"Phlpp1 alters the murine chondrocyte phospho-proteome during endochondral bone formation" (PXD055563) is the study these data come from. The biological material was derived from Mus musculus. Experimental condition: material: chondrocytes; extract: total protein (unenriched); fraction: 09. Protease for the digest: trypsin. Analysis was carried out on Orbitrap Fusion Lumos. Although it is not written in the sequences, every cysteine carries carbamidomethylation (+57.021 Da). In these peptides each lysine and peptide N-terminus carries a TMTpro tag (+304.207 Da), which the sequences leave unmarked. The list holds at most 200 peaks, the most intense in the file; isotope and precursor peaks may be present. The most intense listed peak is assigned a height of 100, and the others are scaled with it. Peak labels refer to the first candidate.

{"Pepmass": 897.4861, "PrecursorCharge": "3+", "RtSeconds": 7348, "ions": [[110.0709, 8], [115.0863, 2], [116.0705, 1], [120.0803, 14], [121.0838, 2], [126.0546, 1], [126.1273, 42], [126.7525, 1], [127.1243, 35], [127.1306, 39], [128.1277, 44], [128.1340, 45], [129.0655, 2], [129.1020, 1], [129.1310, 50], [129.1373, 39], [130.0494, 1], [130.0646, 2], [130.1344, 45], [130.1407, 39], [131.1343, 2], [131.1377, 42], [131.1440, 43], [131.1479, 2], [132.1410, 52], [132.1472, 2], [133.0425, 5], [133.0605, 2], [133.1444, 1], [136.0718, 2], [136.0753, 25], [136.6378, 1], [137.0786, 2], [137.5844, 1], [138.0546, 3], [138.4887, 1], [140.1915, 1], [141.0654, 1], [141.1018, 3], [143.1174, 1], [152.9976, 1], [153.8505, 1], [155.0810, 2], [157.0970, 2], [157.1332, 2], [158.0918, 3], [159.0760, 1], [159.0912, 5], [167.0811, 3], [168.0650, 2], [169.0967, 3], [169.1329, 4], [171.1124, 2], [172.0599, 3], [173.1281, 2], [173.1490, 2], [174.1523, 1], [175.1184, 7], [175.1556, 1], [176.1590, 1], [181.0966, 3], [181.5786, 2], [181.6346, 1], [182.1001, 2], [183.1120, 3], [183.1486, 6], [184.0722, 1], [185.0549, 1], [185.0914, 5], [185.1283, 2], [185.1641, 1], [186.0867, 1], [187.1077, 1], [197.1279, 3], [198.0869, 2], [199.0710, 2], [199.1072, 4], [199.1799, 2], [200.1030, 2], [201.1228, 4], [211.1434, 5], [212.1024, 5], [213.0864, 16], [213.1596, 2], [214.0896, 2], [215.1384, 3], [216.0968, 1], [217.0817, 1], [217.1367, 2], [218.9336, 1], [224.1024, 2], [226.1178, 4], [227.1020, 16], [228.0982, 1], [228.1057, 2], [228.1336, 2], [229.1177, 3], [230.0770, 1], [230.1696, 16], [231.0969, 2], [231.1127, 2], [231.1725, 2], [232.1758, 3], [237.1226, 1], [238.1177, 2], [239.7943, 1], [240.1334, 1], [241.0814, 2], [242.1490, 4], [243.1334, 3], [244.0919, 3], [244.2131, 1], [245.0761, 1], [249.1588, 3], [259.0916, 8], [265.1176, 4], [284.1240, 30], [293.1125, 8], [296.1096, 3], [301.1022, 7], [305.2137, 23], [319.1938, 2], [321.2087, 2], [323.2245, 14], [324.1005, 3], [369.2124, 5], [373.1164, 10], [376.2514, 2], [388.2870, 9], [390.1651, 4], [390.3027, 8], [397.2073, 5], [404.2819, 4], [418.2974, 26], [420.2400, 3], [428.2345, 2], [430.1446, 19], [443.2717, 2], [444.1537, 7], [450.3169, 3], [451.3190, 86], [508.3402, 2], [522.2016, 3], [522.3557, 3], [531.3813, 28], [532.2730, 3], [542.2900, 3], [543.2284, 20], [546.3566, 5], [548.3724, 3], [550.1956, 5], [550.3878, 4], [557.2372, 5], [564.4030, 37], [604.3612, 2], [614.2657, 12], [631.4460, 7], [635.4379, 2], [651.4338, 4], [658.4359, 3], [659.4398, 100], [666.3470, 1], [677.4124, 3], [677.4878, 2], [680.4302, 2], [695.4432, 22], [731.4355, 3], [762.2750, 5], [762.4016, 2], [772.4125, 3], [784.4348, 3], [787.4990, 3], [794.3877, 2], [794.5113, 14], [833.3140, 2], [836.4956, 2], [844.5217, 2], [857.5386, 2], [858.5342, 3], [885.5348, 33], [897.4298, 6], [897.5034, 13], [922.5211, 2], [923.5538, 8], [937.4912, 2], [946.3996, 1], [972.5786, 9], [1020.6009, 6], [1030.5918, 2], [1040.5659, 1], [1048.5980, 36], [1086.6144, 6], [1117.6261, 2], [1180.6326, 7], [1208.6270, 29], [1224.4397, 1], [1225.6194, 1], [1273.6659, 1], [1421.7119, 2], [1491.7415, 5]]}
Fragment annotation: reporter ion at 126.1273, reporter ion at 127.1243, reporter ion at 127.1306, reporter ion at 128.1277, reporter ion at 128.1340, reporter ion at 129.1310, reporter ion at 129.1373, reporter ion at 130.1344, reporter ion at 130.1407, reporter ion at 131.1343, reporter ion at 131.1377, reporter ion at 131.1440, reporter ion at 131.1479, reporter ion at 132.1410, reporter ion at 132.1472, immonium C(cam) at 133.0425, reporter ion at 133.1444, immonium Y at 136.0753, immonium Y isotope at 137.0786, int AL-CO at 157.1332, int PD-CO at 185.0914, int AL at 185.1283, int PE-CO at 199.1072, int EV-CO at 201.1228, int PD at 213.0864, int PD isotope at 214.0896, int QP at 226.1178, int PE at 227.1020, int PE isotope at 228.1057, int EV at 229.1177, int LQ at 242.1490, int EY-CO at 265.1176, int PDA at 284.1240, int EY at 293.1125, tag ion at 305.2137, int YC at 324.1005, int CPD at 373.1164, int PEY at 390.1651, a1 at 390.3027, int PDAL at 397.2073, b1 at 418.2974, int CPDA at 444.1537, y1 at 451.3190, b2 at 531.3813, int PEYC at 550.1956, y2 at 564.4030, a3 at 631.4460, b3 at 659.4398, y3 at 695.4432, int PEYCPD at 762.2750, y4 at 794.5113, a5 at 857.5386, b5 at 885.5348, y5 at 923.5538, a6 at 1020.6009, b6-H2O at 1030.5918, b6 at 1048.5980, y6 at 1086.6144, a7 at 1180.6326, b7 at 1208.6270, b10 at 1491.7415
First choice: LLQPEYCPDALYEVMLK (0.99)
Monoisotopic mass: 2689.4356 Da
Precursor error: +0.3 ppm
Protein: Hepatocyte growth factor receptor (Met, P16056)
Residues: 1300-1316
Protein's organism: Mus musculus
Order not fixed by the main ion series: P4-E5, P8-A10